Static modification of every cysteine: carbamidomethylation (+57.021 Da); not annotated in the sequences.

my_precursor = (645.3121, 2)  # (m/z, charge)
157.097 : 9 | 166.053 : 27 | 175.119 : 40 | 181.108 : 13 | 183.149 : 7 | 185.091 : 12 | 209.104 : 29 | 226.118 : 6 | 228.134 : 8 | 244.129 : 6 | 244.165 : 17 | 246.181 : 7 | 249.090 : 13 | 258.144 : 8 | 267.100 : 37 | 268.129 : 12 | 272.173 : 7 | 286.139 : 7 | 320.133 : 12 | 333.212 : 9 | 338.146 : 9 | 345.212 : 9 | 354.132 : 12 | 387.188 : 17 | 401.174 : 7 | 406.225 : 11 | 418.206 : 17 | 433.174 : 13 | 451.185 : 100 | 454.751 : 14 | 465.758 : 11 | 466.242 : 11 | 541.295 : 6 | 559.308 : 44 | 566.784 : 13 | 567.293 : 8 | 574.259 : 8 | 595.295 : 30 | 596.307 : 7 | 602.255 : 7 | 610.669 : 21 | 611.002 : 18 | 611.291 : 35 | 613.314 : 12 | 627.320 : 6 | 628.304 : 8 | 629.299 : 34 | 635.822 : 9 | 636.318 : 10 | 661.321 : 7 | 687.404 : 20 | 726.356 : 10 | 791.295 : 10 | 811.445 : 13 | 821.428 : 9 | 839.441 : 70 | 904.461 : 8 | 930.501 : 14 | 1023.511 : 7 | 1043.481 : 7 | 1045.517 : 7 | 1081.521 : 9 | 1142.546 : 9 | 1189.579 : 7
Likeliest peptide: HAEKYPIPSTM(ox)
Estimated confidence: 99%
Modifications: oxidation on M11
Calculated mass: 1288.6122 Da
Error: -2.0 ppm
Backbone bonds with an ion: 9 of 10
Measured neutral mass: 1288.610 Da
Cleavage: one end was not made by the enzyme
Order not shown by the fragments: H1-A2
Interpreted peaks:
157.097 : 9 <internal-PS-CO> | 166.053 : 27 <y(1)> | 175.119 : 40 <unassigned> | 181.108 : 13 <a(2)> | 183.149 : 7 <unassigned> | 185.091 : 12 <internal-PS> | 209.104 : 29 <b(2)> | 226.118 : 6 <unassigned> | 228.134 : 8 <unassigned> | 244.129 : 6 <unassigned> | 244.165 : 17 <unassigned> | 246.181 : 7 <unassigned> | 249.090 : 13 <y(2)-H2O> | 258.144 : 8 <internal-EK> | 267.100 : 37 <y(2)> | 268.129 : 12 <internal-PST-H2O> | 272.173 : 7 <unassigned> | 286.139 : 7 <internal-PST> | 320.133 : 12 <b(3)-H2O> | 333.212 : 9 <unassigned> | 338.146 : 9 <b(3)> | 345.212 : 9 <unassigned> | 354.132 : 12 <y(3)> | 387.188 : 17 <y(4)-CH4SO> | 401.174 : 7 <unassigned> | 406.225 : 11 <unassigned> | 418.206 : 17 <unassigned> | 433.174 : 13 <y(4)-H2O> | 451.185 : 100 <y(4)> | 454.751 : 14 <unassigned> | 465.758 : 11 <unassigned> | 466.242 : 11 <b(4)> | 541.295 : 6 <unassigned> | 559.308 : 44 <unassigned> | 566.784 : 13 <unassigned> | 567.293 : 8 <unassigned> | 574.259 : 8 <unassigned> | 595.295 : 30 <unassigned> | 596.307 : 7 <unassigned> | 602.255 : 7 <unassigned> | 610.669 : 21 <unassigned> | 611.002 : 18 <unassigned> | 611.291 : 35 <b(5)-H2O> | 613.314 : 12 <p-CH4SO^2> | 627.320 : 6 <unassigned> | 628.304 : 8 <unassigned> | 629.299 : 34 <b(5)> | 635.822 : 9 <unassigned> | 636.318 : 10 <unassigned> | 661.321 : 7 <y(6)> | 687.404 : 20 <unassigned> | 726.356 : 10 <b(6)> | 791.295 : 10 <unassigned> | 811.445 : 13 <a(7)> | 821.428 : 9 <b(7)-H2O> | 839.441 : 70 <b(7)> | 904.461 : 8 <unassigned> | 930.501 : 14 <unassigned> | 1023.511 : 7 <unassigned> | 1043.481 : 7 <unassigned> | 1045.517 : 7 <unassigned> | 1081.521 : 9 <y(9)> | 1142.546 : 9 <unassigned> | 1189.579 : 7 <unassigned>

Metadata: The material is from Nicotiana benthamiana. Sample details: material: leaf; treatment: AZD-8055 (TOR inhibitor); dose: 10 µM. Digested with trypsin. Note that the data were acquired on Q Exactive with HCD fragmentation.